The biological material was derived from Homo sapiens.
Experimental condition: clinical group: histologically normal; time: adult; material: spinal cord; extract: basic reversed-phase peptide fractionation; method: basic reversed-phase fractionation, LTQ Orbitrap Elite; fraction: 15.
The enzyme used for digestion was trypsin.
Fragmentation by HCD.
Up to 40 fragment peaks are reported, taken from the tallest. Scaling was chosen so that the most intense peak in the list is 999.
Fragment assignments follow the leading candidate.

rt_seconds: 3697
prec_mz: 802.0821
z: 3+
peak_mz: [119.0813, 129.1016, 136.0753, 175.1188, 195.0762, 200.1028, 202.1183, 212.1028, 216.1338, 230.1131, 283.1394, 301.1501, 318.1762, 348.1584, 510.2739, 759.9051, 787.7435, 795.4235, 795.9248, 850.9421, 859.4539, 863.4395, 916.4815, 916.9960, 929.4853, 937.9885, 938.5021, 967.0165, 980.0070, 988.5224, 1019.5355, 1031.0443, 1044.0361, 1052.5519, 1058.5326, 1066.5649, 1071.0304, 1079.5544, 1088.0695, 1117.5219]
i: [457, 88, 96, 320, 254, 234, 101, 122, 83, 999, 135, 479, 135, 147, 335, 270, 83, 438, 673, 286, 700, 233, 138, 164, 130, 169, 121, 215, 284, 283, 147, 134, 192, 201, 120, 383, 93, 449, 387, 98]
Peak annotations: {"y1": 175.1188, "y7": 863.4395, "y8": 1019.5355, "y8++": 510.2739, "y13++": 759.9051, "y14++": 795.4235, "y15++": 859.4539, "y16++": 937.9885, "y17++": 988.5224, "y18++": 1052.5519, "y19++": 1088.0695, "b2": 230.1131, "b3": 301.1501, "y15-NH3++": 850.9421, "y16-NH3++": 929.4853, "y17-NH3++": 980.0070, "y18-NH3++": 1044.0361, "y19-NH3++": 1079.5544, "b2-H2O": 212.1028, "b3-H2O": 283.1394, "a2": 202.1183, "int(QA)": 200.1028, "y14++ isotope": 795.9248}
Proposed sequence: TQAQTR(cit)QASALIDRPAPFFER, favoured; else TQAQTRQ(deam)ASALIDRPAPFFER, outside chance; else TQAQ(deam)TRQASALIDRPAPFFER, outside chance
The site of the modification is ambiguous.
Organism: Homo sapiens | Precursor neutral mass: 2403.224 Da